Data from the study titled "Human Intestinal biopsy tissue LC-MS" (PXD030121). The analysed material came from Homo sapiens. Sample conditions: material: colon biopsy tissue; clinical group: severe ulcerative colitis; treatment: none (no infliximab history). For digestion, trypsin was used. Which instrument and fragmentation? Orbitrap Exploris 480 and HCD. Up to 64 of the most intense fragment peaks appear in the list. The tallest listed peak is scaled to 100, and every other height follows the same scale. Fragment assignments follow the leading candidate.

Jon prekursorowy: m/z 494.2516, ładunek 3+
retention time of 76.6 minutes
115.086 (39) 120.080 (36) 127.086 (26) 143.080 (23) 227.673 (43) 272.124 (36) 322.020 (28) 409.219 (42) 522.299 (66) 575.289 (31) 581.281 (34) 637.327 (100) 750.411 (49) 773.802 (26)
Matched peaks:
115.086  a2
120.080  imm F
143.080  b2
272.124  b3
409.219  y3
522.299  y4
637.327  y5
750.411  y6
Sequence: AAEMLSQLDLFSR, 0.99
Precursor mass error: -4.2 ppm | Share of listed intensity explained: 67%